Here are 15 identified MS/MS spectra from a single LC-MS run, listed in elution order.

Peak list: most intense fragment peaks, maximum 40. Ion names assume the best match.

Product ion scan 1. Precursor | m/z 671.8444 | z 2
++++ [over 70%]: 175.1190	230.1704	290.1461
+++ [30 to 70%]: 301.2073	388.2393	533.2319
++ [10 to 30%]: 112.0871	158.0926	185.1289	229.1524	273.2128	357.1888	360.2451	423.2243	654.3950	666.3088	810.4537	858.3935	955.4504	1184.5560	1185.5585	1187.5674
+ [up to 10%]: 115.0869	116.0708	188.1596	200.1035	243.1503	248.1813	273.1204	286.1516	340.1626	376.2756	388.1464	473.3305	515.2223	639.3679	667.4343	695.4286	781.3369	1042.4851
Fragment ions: 175.1190 is y1; 230.1704 is whole tag; 290.1461 is y2; 388.2393 is b2; 533.2319 is y4; 301.2073 is b1; 273.2128 is a1; 955.4504 is y8; 810.4537 is b6; 423.2243 is int PPLD; 360.2451 is a2; 158.0926 is y1-NH3; 858.3935 is y7; 666.3088 is int PPLDQD; 112.0871 is imm. R-NH3; 695.4286 is b5; 1042.4851 is y9; 667.4343 is a5; 515.2223 is y4-H2O; 273.1204 is y2-NH3; 388.1464 is y3-NH3
Peptide candidates: {"[TMT6plex]-ASPPLDQDDR": "very strong, 99%"}
Calculated monoisotopic mass: 1341.6727 Da | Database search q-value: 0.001 | Taxon: Homo sapiens | Neutral mass: 1341.674 Da

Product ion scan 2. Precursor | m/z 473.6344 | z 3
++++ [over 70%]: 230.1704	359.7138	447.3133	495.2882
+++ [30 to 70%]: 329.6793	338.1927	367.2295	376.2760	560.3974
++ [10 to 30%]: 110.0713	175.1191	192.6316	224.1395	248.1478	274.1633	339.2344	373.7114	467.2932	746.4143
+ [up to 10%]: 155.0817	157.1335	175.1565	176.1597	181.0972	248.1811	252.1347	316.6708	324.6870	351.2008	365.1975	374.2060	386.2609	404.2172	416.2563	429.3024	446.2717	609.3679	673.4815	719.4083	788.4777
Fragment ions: 230.1704 is whole tag; 447.3133 is y2; 495.2882 is b2; 338.1927 is b4^2+; 367.2295 is b1; 560.3974 is y3; 376.2760 is y1; 329.6793 is b4-NH3^2+; 248.1478 is b2^2+; 373.7114 is b5^2+; 339.2344 is a1; 746.4143 is b5; 110.0713 is imm. H; 467.2932 is a2; 673.4815 is y4; 181.0972 is int PT[Dehydrated]; 252.1347 is int PT[Dehydrated]A; 365.1975 is b5-NH3^2+; 155.0817 is int T[Dehydrated]A; 429.3024 is y2-H2O
Peptide candidates: {"[TMT6plex]-HQPT[Dehydrated]AIIAK[TMT6plex]": "strong, 85%"}
Calculated monoisotopic mass: 1417.8811 Da | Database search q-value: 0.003 | Taxon: Homo sapiens | Neutral mass: 1417.881 Da

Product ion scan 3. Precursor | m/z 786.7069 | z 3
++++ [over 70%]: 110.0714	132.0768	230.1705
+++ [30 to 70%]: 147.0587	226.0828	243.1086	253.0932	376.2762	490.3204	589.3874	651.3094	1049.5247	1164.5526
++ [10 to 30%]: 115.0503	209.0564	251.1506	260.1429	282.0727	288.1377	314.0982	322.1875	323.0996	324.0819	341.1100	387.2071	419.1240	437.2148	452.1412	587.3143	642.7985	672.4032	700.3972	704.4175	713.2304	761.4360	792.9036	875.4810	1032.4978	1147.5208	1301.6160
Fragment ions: 230.1705 is whole tag; 110.0714 is imm. H; 490.3204 is y2; 1164.5526 is y8; 589.3874 is y3; 226.0828 is b2-NH3; 651.3094 is y9^2+; 1049.5247 is y7; 243.1086 is b2; 376.2762 is y1; 253.0932 is int HD; 761.4360 is y5; 419.1240 is int DEC[+71.0371]; 1301.6160 is y9; 260.1429 is int C[+71.0371]I-CO; 875.4810 is y6; 288.1377 is int C[+71.0371]I; 341.1100 is b3-NH3; 387.2071 is int C[+71.0371]IV; 251.1506 is int LH; 322.1875 is int ALH; 1147.5208 is y8-NH3; 1032.4978 is y7-NH3; 704.4175 is y4; 792.9036 is y12^2+; 437.2148 is int ALHD; 642.7985 is y9-NH3^2+
Peptide candidates: {"NQDEC[+71.0371]IVALHDC[+71.0371]NGDVNK[+229.1629]": "strong, 90%"}
Taxon: Homo sapiens | Neutral mass: 2357.099 Da

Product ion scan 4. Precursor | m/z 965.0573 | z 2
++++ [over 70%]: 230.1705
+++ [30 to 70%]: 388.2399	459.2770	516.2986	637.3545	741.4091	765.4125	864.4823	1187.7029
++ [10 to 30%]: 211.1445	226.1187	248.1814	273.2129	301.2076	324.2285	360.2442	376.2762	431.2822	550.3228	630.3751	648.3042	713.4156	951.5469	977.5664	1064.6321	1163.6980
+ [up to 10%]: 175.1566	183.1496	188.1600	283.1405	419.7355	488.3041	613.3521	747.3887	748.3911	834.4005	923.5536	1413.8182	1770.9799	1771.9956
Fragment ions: 230.1705 is whole tag; 741.4091 is b6; 516.2986 is b4; 765.4125 is y4; 388.2399 is b2; 459.2770 is b3; 637.3545 is y3; 1187.7029 is y8; 864.4823 is y5; 713.4156 is a6; 301.2076 is b1; 376.2762 is y1; 951.5469 is b8; 550.3228 is y2; 273.2129 is a1; 431.2822 is a3; 1064.6321 is b9; 977.5664 is y6; 226.1187 is int PQ; 324.2285 is int PLL; 211.1445 is int PL; 360.2442 is a2; 1163.6980 is b10; 923.5536 is a8; 183.1496 is int PL-CO; 613.3521 is b5; 748.3911 is y4-NH3; 283.1405 is int GPQ; 488.3041 is a4
Peptide candidates: {"[+229.1629]-ASAGPQPLLVQSC[+71.0371]K[+229.1629] with an M+1 precursor": "strong, 90%"}
Taxon: Homo sapiens | Neutral mass: 1928.100 Da (M+1 peak)

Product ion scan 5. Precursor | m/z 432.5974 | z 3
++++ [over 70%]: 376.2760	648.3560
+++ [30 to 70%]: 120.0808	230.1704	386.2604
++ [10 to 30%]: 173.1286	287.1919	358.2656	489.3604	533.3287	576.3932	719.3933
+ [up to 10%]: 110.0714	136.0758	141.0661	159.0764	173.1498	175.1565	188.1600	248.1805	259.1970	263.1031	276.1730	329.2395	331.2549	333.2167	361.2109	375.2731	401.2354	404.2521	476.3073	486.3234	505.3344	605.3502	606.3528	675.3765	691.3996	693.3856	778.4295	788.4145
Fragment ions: 376.2760 is y1; 648.3560 is b4; 386.2604 is b2; 230.1704 is whole tag; 120.0808 is imm. F; 489.3604 is y2; 358.2656 is a2; 533.3287 is b3; 576.3932 is y3; 287.1919 is b1; 719.3933 is b5; 788.4145 is b6-H2O; 505.3344 is a3; 159.0764 is int AS; 263.1031 is int FD; 691.3996 is a5; 259.1970 is a1; 141.0661 is int AS-H2O
Peptide candidates: {"[TMT6plex]-GVFDASLK[TMT6plex] with an M+1 precursor": "very strong, 99%"}
Calculated monoisotopic mass: 1293.7698 Da | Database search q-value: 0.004 | Taxon: Homo sapiens | Neutral mass: 1294.770 Da (M+1 peak)

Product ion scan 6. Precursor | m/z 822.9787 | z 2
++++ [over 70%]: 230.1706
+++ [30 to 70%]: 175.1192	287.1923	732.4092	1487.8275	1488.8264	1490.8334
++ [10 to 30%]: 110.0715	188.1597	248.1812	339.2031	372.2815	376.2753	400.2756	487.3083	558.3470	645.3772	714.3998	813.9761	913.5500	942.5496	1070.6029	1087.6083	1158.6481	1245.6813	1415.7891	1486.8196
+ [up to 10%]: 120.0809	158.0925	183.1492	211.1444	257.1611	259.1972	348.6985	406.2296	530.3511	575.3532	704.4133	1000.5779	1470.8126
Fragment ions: 230.1706 is whole tag; 175.1192 is y1; 732.4092 is b6; 287.1923 is b1; 372.2815 is a2; 1245.6813 is y12; 400.2756 is b2; 645.3772 is b5; 942.5496 is b8; 714.3998 is b6-H2O; 558.3470 is b4; 339.2031 is int PLQ; 487.3083 is b3; 913.5500 is y8; 1087.6083 is y10; 1158.6481 is y11; 1070.6029 is b9; 813.9761 is parent-H2O^2+; 259.1972 is a1; 704.4133 is a6; 1000.5779 is y9; 158.0925 is y1-NH3; 530.3511 is a4; 575.3532 is y5; 211.1444 is int PL; 183.1492 is int PL-CO; 257.1611 is y2-NH3
Peptide candidates: {"[TMT6plex]-GISASSPLQTSLVR": "very strong, 99%"}
Calculated monoisotopic mass: 1643.9409 Da | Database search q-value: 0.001 | Taxon: Homo sapiens | Neutral mass: 1643.943 Da

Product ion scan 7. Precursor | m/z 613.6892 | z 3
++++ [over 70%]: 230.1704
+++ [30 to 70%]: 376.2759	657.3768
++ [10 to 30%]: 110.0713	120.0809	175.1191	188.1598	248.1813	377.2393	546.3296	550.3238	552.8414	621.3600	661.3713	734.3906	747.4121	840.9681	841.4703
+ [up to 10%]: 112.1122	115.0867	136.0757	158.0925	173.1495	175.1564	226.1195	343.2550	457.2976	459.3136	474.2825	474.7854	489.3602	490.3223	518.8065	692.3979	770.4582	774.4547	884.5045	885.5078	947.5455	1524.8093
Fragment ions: 230.1704 is whole tag; 120.0809 is imm. F; 175.1191 is y1; 734.3906 is b4; 377.2393 is b1; 747.4121 is y6; 552.8414 is y7^2+; 546.3296 is b5^2+; 490.3223 is b2; 158.0925 is y1-NH3
Peptide candidates: {"[TMT6plex]-FLEDK[TMT6plex]PQFISR with an M+1 precursor": "strong, 90%"}
Calculated monoisotopic mass: 1837.0504 Da | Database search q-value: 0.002 | Taxon: Homo sapiens | Neutral mass: 1838.046 Da (M+1 peak)

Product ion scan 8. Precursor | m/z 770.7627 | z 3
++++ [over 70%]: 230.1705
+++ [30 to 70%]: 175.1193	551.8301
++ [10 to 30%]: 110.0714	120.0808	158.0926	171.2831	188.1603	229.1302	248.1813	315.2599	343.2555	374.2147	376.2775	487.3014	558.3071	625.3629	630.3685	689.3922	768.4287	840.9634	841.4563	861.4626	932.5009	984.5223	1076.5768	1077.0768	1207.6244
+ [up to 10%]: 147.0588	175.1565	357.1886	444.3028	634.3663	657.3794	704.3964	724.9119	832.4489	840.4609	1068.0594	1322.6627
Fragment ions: 230.1705 is whole tag; 175.1193 is y1; 551.8301 is b6^2+; 630.3685 is b4; 1207.6244 is y11; 343.2555 is b1; 315.2599 is a1; 158.0926 is y1-NH3; 120.0808 is imm. F; 932.5009 is y9; 689.3922 is b8^2+; 487.3014 is y5; 374.2147 is y4; 861.4626 is y8; 768.4287 is b10^2+; 625.3629 is b7^2+; 840.9634 is y13^2+ isotope; 229.1302 is y2-NH3; 724.9119 is b9^2+; 444.3028 is b2; 840.4609 is y13^2+; 1322.6627 is y12; 357.1886 is y4-NH3
Peptide candidates: {"[+229.1629]-LTADK[+229.1629]DFQASC[+71.0371]LLGAAR with an M+1 precursor": "strong, 90%"}
Taxon: Homo sapiens | Neutral mass: 2309.266 Da (M+1 peak)

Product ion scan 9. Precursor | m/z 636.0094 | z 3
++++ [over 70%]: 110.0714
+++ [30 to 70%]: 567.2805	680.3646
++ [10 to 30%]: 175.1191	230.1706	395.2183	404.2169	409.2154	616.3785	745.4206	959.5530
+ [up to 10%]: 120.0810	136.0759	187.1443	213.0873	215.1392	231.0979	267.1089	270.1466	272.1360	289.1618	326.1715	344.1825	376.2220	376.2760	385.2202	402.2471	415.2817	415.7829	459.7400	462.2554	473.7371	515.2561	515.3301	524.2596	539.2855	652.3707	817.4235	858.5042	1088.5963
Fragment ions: 110.0714 is imm. H; 680.3646 is b3; 567.2805 is b2; 404.2169 is b1; 230.1706 is whole tag; 409.2154 is b4^2+; 175.1191 is y1; 745.4206 is y6; 616.3785 is y5; 959.5530 is y8; 473.7371 is b5^2+; 652.3707 is a3; 136.0759 is imm. Y; 1088.5963 is y9; 539.2855 is a2; 858.5042 is y7; 515.2561 is b6-H2O^2+; 272.1360 is y2-NH3; 524.2596 is b6^2+; 326.1715 is int ETL-H2O; 187.1443 is int TL-CO; 215.1392 is int TL; 376.2220 is a1; 402.2471 is y3; 344.1825 is int ETL; 213.0873 is int ET-H2O; 515.3301 is y4; 267.1089 is int HE; 289.1618 is y2; 385.2202 is y3-NH3; 817.4235 is b4; 231.0979 is int ET
Peptide candidates: {"[+229.1629]-C[+71.0371]YLHETLETIINR with an M+1 precursor": "strong, 90%"}
Taxon: Homo sapiens | Neutral mass: 1905.006 Da (M+1 peak)

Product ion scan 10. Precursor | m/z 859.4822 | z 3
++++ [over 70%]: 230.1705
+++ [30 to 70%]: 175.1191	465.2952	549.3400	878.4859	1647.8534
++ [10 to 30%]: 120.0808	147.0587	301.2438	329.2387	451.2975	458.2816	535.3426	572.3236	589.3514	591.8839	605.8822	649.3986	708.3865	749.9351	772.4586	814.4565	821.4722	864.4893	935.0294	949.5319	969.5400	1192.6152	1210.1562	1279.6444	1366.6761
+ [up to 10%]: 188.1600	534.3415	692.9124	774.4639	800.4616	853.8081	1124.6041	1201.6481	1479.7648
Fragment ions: 230.1705 is whole tag; 1647.8534 is y14; 175.1191 is y1; 549.3400 is b6^2+; 878.4859 is b12^2+; 465.2952 is b4^2+; 814.4565 is b11^2+; 605.8822 is b7^2+; 1366.6761 is y11; 301.2438 is a1; 329.2387 is b1; 458.2816 is b2; 949.5319 is y7; 1279.6444 is y10; 649.3986 is b8^2+; 572.3236 is b3; 120.0808 is imm. F; 708.3865 is y5; 1192.6152 is y9; 821.4722 is y6; 749.9351 is b10^2+; 935.0294 is b13^2+; 1479.7648 is y12; 692.9124 is b9^2+; 1124.6041 is y17^2+; 534.3415 is y4; 853.8081 is parent-NH3^3+
Peptide candidates: {"[+229.1629]-VENK[+229.1629]PALSSNEQLC[+71.0371]FLVR": "strong, 90%"}
Taxon: Homo sapiens | Neutral mass: 2575.425 Da

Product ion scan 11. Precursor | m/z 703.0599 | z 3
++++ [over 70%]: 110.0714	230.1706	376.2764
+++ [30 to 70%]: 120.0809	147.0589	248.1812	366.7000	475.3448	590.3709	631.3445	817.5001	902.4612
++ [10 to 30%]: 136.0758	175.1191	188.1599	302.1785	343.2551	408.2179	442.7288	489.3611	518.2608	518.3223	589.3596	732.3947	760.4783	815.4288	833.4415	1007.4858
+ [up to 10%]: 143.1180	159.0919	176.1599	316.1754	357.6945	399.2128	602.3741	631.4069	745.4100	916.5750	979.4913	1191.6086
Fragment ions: 230.1706 is whole tag; 376.2764 is y1; 475.3448 is y2; 817.5001 is y6; 631.3445 is b3; 590.3709 is y3; 833.4415 is b5; 815.4288 is b5-H2O; 1007.4858 is b6; 732.3947 is b4; 518.2608 is b2; 760.4783 is y5; 916.5750 is y7; 979.4913 is a6; 1191.6086 is b8
Peptide candidates: {"[+229.1629]-C[+71.0371]NITTC[+71.0371]LAVGGLDVK[+229.1629]": "strong, 90%"}
Taxon: Homo sapiens | Neutral mass: 2106.158 Da

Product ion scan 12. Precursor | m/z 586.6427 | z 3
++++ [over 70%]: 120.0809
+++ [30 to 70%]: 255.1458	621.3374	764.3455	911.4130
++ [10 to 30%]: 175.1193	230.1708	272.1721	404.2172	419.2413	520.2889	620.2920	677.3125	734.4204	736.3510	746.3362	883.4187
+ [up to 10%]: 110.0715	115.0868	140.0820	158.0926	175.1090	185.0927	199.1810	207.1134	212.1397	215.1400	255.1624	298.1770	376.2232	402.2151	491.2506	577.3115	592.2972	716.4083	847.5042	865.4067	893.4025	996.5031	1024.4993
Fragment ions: 120.0809 is imm. F; 764.3455 is b5; 621.3374 is y5; 255.1458 is y2-NH3; 911.4130 is b6; 734.4204 is y6; 746.3362 is b5-H2O; 883.4187 is a6; 520.2889 is y4; 677.3125 is b4; 272.1721 is y2; 736.3510 is a5; 404.2172 is b1; 175.1193 is y1; 230.1708 is whole tag; 620.2920 is b3; 419.2413 is y3; 847.5042 is y7; 491.2506 is b2; 893.4025 is b6-H2O; 1024.4993 is b7; 716.4083 is y6-H2O; 402.2151 is y3-NH3; 158.0926 is y1-NH3; 592.2972 is a3; 376.2232 is a1; 996.5031 is a7; 215.1400 is int LT
Peptide candidates: {"[+229.1629]-C[+71.0371]SEGSFLLTTFPR": "strong, 90%"}
Taxon: Homo sapiens | Neutral mass: 1756.906 Da

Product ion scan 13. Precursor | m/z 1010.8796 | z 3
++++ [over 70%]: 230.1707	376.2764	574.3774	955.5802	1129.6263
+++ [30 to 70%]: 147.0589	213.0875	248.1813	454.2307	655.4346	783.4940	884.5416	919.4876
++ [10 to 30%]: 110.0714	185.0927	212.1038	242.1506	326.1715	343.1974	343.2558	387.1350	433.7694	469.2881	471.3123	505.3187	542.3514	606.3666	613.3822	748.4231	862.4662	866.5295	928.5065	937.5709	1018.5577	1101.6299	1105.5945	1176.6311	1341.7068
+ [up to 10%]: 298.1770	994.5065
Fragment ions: 230.1707 is whole tag; 574.3774 is y3; 955.5802 is b7; 1129.6263 is b8; 376.2764 is y1; 919.4876 is y6; 213.0875 is int PD; 783.4940 is b5; 454.2307 is int PDLQ; 884.5416 is b6; 655.4346 is b4; 748.4231 is y4; 542.3514 is b3; 1101.6299 is a8; 326.1715 is int PDL; 937.5709 is b7-H2O; 343.2558 is b1; 387.1350 is int C[+71.0371]PD; 1105.5945 is y8; 471.3123 is b2; 343.1974 is int LQT; 1341.7068 is b10; 1018.5577 is y7; 242.1506 is int LQ; 866.5295 is b6-H2O; 862.4662 is y5; 185.0927 is int PD-CO; 1176.6311 is y9
Peptide candidates: {"[+229.1629]-IQALQTAC[+71.0371]PDLQLSAASVGNC[+71.0371]PTK[+229.1629] with an M+1 precursor": "strong, 90%"}
Taxon: Homo sapiens | Neutral mass: 3029.617 Da (M+1 peak)

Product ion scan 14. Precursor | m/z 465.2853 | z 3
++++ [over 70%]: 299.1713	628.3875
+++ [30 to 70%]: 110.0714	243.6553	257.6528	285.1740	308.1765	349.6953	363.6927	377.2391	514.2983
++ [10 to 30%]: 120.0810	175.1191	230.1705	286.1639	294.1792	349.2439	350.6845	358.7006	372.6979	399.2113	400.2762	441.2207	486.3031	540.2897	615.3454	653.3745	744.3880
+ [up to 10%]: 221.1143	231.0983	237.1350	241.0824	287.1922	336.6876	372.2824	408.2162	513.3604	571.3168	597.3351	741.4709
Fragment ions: 628.3875 is b4; 110.0714 is imm. H; 230.1705 is whole tag; 400.2762 is b2; 540.2897 is y4; 175.1191 is y1; 441.2207 is y3; 653.3745 is y5; 513.3604 is b3; 221.1143 is y3^2+; 741.4709 is b5; 372.2824 is a2; 287.1922 is b1
Peptide candidates: {"[TMT6plex]-GILDILVHER": "very strong, 99%"}
Calculated monoisotopic mass: 1392.8292 Da | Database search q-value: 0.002 | Taxon: Homo sapiens | Neutral mass: 1392.834 Da

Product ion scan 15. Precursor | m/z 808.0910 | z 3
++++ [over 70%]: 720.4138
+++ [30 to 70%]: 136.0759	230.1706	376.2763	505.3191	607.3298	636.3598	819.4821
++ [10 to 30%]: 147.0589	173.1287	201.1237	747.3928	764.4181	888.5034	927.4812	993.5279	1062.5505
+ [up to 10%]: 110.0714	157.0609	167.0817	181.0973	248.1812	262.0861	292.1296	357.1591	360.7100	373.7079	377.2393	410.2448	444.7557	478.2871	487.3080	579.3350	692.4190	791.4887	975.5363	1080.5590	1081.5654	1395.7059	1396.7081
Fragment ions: 720.4138 is b4; 819.4821 is b5; 607.3298 is b3; 636.3598 is y3; 376.2763 is y1; 505.3191 is y2; 230.1706 is whole tag; 136.0759 is imm. Y; 927.4812 is y5; 764.4181 is y4; 747.3928 is y4-NH3; 1062.5505 is b7-H2O; 993.5279 is b6; 173.1287 is int SL-CO; 201.1237 is int SL; 1396.7081 is b10 isotope; 292.1296 is int YQ; 1081.5654 is b7 isotope; 1080.5590 is b7; 377.2393 is b1; 692.4190 is a4; 1395.7059 is b10; 478.2871 is b2; 487.3080 is y2-H2O; 373.7079 is y4-H2O^2+; 262.0861 is int C[+71.0371]S; 791.4887 is a5; 579.3350 is a3
Peptide candidates: {"[+229.1629]-FTELVC[+71.0371]SLSDVYQMEK[+229.1629] with an M+1 precursor": "strong, 90%"}
Taxon: Homo sapiens | Neutral mass: 2421.251 Da (M+1 peak)

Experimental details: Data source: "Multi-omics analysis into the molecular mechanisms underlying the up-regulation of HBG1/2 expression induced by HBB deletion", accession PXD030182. The sample is from Homo sapiens. The study asks how homozygous knockout of HBB in the human erythroid progenitor cell line HUDEP2 leads to up-regulation of HBG1/2 (fetal globin). Wild-type and HBB-knockout cells (three biological replicates each) were compared by ATAC-seq, RNA-seq, TMT-labelled proteomics and TiO2-enriched phosphoproteomics. FASP trypsin digestion, 6-plex TMT labelling, HPLC peptide fractionation, TiO2 phosphopeptide enrichment; nano-LC (EASY-nLC 1000) C18 gradient with formic acid/acetonitrile, Orbitrap Exploris 480, DDA top-15 HCD. The sample: strain: HUDEP2; material: cells; mixed conditions: wild type and HBB knockout. For digestion, trypsin was used. Fragmentation used: HCD.